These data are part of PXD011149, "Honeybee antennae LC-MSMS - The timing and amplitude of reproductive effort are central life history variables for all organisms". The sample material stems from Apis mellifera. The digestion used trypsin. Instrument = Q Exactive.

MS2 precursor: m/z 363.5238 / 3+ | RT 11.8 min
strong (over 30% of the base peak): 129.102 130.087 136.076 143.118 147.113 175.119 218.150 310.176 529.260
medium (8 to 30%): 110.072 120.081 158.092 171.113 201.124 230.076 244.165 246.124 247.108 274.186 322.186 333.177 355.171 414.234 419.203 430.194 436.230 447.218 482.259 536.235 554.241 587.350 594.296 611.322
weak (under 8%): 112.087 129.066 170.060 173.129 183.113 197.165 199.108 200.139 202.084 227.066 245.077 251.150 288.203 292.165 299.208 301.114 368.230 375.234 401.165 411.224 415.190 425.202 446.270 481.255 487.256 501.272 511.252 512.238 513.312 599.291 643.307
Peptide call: KLGDDLNDAK
Chance of being right: 99%
Chemical formula: C45H77N13O18
Calculated monoisotopic mass: 1087.5510 Da
Precursor mass error: -1.3 ppm
Protein match: Paramyosin (LOC409787, A0A7M7L7D3)
Protein positions: 430-439
Taxon: Apis mellifera
Measured neutral mass: 1087.550 Da
Labelled peaks:
m/z 129.102: y1-H2O
m/z 130.087: y1-NH3
m/z 147.113: y1
m/z 199.108: b4-NH3^2
m/z 200.139: y2-H2O
m/z 201.124: y2-NH3
m/z 218.150: y2
m/z 299.208: b3
m/z 301.114: int(NDA)
m/z 333.177: y3
m/z 401.165: int(LGDD)
m/z 414.234: b4
m/z 415.190: y8-H2O^2
m/z 430.194: y4-NH3
m/z 447.218: y4
m/z 511.252: b5-H2O
m/z 512.238: b5-NH3
m/z 529.260: b5